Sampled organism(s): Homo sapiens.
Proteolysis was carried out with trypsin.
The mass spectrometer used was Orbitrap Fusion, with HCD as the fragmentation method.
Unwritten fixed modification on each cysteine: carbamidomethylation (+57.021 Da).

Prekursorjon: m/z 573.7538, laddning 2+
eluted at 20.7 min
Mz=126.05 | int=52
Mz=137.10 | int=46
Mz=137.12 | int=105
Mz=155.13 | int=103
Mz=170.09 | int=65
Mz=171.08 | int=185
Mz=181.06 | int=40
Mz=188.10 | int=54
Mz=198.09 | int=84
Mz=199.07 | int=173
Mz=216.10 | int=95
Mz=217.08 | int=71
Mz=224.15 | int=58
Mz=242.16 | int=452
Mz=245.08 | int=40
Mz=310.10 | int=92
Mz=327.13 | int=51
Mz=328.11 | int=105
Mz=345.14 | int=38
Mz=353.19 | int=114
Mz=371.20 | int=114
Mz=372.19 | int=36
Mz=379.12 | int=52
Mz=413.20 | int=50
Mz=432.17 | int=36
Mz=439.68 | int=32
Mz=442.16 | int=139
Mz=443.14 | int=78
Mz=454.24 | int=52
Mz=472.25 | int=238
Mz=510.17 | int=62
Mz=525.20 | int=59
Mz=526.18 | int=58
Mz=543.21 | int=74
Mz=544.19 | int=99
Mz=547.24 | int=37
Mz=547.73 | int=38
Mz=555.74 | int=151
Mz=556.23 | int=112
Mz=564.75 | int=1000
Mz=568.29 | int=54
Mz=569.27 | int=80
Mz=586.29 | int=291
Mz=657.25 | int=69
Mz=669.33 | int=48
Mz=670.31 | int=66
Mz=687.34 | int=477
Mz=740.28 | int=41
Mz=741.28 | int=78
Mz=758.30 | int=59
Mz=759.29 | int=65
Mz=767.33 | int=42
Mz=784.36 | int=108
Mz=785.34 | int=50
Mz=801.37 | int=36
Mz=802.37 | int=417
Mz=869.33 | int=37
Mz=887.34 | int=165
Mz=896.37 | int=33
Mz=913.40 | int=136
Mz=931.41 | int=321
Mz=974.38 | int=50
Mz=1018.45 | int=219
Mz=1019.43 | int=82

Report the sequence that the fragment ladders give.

The precursor m/z of 573.7538 at charge 2+ translates to a neutral mass of 1145.493 Da.

In the y series, reading runs from the C-terminus and begins at water plus a proton (19.018):
y1 155.13: +136.11 = K(+8.01)
y2 242.16: +87.03 = S
y3 371.20: +129.04 = E
y4 472.25: +101.05 = T
y5 586.29: +114.04 = N
y6 687.34: +101.05 = T
y7 802.37: +115.03 = D
y8 931.41: +129.04 = E
y9 1018.45: +87.04 = S
Between the last y ion and the whole peptide (MH+): 128.05 = Q

The b ions, taken from the N-terminus, build up from a proton (1.007):
b2 216.10: +215.09 = a gap that may be N + T, or Q + S (this step gives no order)
b3 345.14: +129.04 = E

This spectrum was matched to QSEDTNTESK(+8.01), which has a computed mass of 1145.493 Da.

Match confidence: 99%
Peaks accounted for: 155.13 -> y1 +K(+8.01), 242.16 -> y2 +S, 371.20 -> y3 +E, 472.25 -> y4 +T, 586.29 -> y5 +N, 687.34 -> y6 +T, 802.37 -> y7 +D, 931.41 -> y8 +E, 1018.45 -> y9 +S, 216.10 -> b2 +QS, 345.14 -> b3 +E, 137.12 -> y1-H2O, 224.15 -> y2-H2O, 353.19 -> y3-H2O, 454.24 -> y4-H2O, 568.29 -> y5-H2O, 569.27 -> y5-NH3, 669.33 -> y6-H2O, 670.31 -> y6-NH3, 784.36 -> y7-H2O, 785.34 -> y7-NH3, 913.40 -> y8-H2O, 198.09 -> b2-H2O, 199.07 -> b2-NH3, 327.13 -> b3-H2O, 328.11 -> b3-NH3, 442.16 -> b4-H2O, 443.14 -> b4-NH3, 543.21 -> b5-H2O, 544.19 -> b5-NH3, 657.25 -> b6-H2O, 758.30 -> b7-H2O, 887.34 -> b8-H2O, 188.10 -> a2, 564.75 -> p-H2O 2+, 217.08 -> internal SE, 245.08 -> internal ED, 432.17 -> internal DTNT